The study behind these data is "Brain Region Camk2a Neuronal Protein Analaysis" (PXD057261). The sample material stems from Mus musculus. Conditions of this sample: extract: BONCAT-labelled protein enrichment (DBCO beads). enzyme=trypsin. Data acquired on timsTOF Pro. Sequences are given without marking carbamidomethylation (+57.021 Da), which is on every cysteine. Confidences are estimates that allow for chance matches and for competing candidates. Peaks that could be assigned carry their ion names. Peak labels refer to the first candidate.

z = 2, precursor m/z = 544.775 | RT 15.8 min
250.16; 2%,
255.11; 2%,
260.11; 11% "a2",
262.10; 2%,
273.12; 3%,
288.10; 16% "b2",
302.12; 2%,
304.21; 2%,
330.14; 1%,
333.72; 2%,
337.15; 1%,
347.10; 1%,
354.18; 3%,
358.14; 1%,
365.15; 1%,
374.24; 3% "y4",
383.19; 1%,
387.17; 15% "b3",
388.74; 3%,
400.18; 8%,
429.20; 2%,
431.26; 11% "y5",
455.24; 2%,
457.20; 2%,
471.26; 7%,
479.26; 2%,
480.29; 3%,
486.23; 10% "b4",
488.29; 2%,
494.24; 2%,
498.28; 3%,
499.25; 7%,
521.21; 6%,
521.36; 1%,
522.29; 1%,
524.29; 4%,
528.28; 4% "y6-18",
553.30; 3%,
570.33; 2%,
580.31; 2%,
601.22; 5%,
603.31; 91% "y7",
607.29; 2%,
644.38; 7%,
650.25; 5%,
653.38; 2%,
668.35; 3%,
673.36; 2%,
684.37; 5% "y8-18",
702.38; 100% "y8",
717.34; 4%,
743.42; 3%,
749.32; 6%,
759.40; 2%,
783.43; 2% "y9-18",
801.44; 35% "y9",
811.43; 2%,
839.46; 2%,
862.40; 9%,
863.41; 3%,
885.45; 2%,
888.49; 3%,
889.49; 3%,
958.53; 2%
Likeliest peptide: (fo)-CVVVGDGAVGK (90%)
Modified residues: formylation on the N-terminus; Neutral mass: 1087.535 Da